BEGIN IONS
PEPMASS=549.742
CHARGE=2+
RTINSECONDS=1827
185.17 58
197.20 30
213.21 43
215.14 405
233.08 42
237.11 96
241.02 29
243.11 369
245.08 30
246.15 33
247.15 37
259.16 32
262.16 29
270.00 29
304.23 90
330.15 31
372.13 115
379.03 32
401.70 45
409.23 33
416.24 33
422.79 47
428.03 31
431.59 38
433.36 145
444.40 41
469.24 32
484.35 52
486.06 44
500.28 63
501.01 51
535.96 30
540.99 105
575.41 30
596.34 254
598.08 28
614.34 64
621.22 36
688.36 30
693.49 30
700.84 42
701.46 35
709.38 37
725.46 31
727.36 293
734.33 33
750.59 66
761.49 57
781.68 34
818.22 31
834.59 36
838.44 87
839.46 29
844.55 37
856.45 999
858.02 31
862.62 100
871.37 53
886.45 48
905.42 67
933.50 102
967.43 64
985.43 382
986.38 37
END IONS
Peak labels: 215.14 a2+ | 243.11 b2+ | 304.23 y2+ | 372.13 b3+ | 416.24 y3-NH3+ | 433.36 y3+ | 540.99 parent-H2O++ | 596.34 y4+ | 709.38 y5-H2O+ | 727.36 y5+ | 838.44 y6-H2O+ | 856.45 y6+ | 967.43 y7-H2O+ | 985.43 y7+ | 986.38 y7+ isotope
Proposed sequence: LEEMYEER [99%]
PTMs: none | Molecular formula: C46H71N11O18S | Explained intensity: 62% | Organism: Mus musculus | Precursor neutral mass: 1097.469 Da

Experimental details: Sample species: Mus musculus. The sample: material: oncogene-expressing (E1A, HRas G12V) mouse embryonic fibroblasts; genotype: Rnf144b knockdown (shRNA); medium: DMEM with 10% FBS. Cleaved with trypsin. Measured on Orbitrap Eclipse (HCD). Low-resolution MS/MS; allow 0.5 m/z on fragment masses.